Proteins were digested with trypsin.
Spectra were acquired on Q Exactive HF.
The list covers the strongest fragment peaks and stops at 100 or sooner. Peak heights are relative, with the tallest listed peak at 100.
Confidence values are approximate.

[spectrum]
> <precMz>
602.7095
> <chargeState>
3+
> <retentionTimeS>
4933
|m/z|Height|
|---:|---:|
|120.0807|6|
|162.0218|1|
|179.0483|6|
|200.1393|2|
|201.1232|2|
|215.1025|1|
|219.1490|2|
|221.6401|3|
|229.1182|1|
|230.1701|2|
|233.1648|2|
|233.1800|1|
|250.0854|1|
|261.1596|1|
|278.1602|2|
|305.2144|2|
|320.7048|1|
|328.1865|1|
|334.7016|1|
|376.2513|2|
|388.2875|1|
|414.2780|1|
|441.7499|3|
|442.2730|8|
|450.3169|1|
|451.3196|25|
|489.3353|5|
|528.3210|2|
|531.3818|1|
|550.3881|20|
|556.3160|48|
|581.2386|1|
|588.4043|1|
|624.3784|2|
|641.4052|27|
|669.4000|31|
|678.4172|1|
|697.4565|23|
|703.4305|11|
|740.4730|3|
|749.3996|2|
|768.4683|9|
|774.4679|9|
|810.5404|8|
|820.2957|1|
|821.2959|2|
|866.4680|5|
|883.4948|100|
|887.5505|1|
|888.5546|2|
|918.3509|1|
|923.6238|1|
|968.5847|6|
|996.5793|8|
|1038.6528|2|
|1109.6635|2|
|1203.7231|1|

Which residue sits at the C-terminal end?
Lysine [K].

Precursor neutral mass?
It is 1805.107 Da, since (m/z − 1.00728) × 3 gives that value.

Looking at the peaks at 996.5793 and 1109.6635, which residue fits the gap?
The two peaks differ by 113.0842; this matches leucine or isoleucine (L/I), residue mass 113.0841.

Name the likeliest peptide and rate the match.
[TMTpro]-HNIVDILFVK[TMTpro] (99%)

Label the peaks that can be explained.
451.3196 y1, 550.3881 y2, 697.4565 y3, 810.5404 y4, 923.6238 y5, 1038.6528 y6, 442.2730 b1, 221.6401 b1(2+), 556.3160 b2, 669.4000 b3, 768.4683 b4, 883.4948 b5, 996.5793 b6, 1109.6635 b7, 866.4680 b5-NH3, 414.2780 a1, 528.3210 a2, 641.4052 a3, 740.4730 a4, 968.5847 a6, 201.1232 internal DI-CO, 215.1025 internal VD, 229.1182 internal DI, 233.1648 internal LF-CO, 261.1596 internal LF, 328.1865 internal IVD, 120.0807 Imm-F, 305.2144 intact tag

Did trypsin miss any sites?
Zero.

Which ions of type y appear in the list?
y1, y2, y3, y4, y5 and y6.

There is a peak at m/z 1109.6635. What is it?
m/z 1109.6635 is due to b7, that is, the first 7 residues (HNIVDIL), charge 1+.

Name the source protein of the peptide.
Metal transporter (Cnnm1, A0A8I6G7K3), residues 473 to 482.